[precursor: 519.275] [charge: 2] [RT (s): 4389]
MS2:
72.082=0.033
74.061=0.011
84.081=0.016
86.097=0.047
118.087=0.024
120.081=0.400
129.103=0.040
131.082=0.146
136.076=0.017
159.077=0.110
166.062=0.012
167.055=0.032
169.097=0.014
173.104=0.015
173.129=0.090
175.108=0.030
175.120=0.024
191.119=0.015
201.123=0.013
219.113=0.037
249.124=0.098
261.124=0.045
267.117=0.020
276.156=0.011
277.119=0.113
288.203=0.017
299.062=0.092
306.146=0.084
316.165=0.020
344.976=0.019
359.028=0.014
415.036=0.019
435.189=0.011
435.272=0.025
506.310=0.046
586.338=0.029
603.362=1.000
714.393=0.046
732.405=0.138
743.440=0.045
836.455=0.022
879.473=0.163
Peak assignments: 86.10 -> immonium L/I | 120.08 -> immonium F | 131.08 -> a2 | 159.08 -> b2 | 169.10 -> internal PA | 175.12 -> y1 | 191.12 -> internal AF-CO | 219.11 -> internal AF | 249.12 -> internal FE-CO | 277.12 -> internal FE | 288.20 -> y2 | 306.15 -> b3 | 316.17 -> internal PAF | 435.19 -> b4 | 435.27 -> y3 | 506.31 -> y4 | 586.34 -> y5-NH3 | 603.36 -> y5 | 714.39 -> y6-H2O | 732.41 -> y6 | 879.47 -> y7
Best match: SAFEPAFLR
Assignment confidence: 99%
Mods: none | Intensity explained: 81% | Organism: Homo sapiens | Neutral mass: 1036.535 Da | Order taken from the database: S1-A2

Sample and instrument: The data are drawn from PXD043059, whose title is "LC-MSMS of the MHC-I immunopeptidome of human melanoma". The sample is from Homo sapiens. Recorded for this sample: extract: MHC class I immunoprecipitated peptides. The peptides were analyzed without enzymatic digestion. The data come from orbitrap.